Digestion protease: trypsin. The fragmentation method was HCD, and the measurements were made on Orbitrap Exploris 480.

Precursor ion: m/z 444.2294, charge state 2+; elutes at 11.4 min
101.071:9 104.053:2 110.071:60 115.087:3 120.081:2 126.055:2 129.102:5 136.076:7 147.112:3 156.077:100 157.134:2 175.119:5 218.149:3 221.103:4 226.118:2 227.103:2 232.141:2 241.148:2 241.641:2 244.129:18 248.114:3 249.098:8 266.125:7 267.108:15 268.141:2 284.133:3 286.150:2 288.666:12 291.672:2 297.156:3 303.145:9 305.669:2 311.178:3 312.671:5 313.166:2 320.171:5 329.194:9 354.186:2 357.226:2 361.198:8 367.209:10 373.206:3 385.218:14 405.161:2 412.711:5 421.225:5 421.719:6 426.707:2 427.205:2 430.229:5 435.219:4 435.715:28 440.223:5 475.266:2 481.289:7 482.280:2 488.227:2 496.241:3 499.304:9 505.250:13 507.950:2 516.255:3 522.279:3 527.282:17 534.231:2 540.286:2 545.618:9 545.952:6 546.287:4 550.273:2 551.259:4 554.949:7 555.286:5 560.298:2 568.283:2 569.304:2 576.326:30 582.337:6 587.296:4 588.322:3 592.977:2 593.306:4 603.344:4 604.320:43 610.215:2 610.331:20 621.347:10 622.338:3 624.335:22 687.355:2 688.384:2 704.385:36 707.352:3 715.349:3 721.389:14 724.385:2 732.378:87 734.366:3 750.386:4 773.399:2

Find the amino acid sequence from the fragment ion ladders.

Precursor m/z = 444.2294, charge = 2+, neutral mass = 886.444 Da.

The y ions, taken from the C-terminus, build up from water plus a proton (19.018):
y1 156.077: +137.059 = H
y2 284.133: +128.056 = Q
y? 440.223: +156.090 = a gap consistent with R, or G + V
y? 568.283: +128.060 = Q
y? 724.385: +156.102 = R
Gap from the last y ion to MH+: 163.07 = Y

b series (read from the N-terminus; start 1.007, a proton):
b2 320.171: +319.164 = a gap consistent with R + Y
b4 505.250: +185.079 = a gap consistent with A + N, or G + Q
b5 604.320: +99.070 = V
b6 732.378: +128.058 = Q
Step from the final b ion to the whole peptide (MH+ - H2O): 137.06 = H

Between the cleavages of b 505.250 and y 440.223, by the precursor mass: 57.01 = G

YRQGVQH matches; calculated mass 886.441 Da.

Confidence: secure, 99%
What each peak is: [(101.071, "imm Q"), (110.071, "imm H"), (136.076, "imm Y"), (156.077, "y1"), (266.125, "y2-H2O"), (267.108, "y2-NH3"), (284.133, "y2"), (303.145, "b2-NH3"), (320.171, "b2"), (354.186, "y6-NH3++"), (435.219, "precursor-H2O++"), (435.715, "precursor-NH3++"), (440.223, "y4"), (488.227, "b4-NH3"), (505.250, "b4"), (551.259, "y5-NH3"), (568.283, "y5"), (576.326, "a5"), (587.296, "b5-NH3"), (604.320, "b5"), (704.385, "a6"), (707.352, "y6-NH3"), (715.349, "b6-NH3"), (724.385, "y6"), (732.378, "b6")]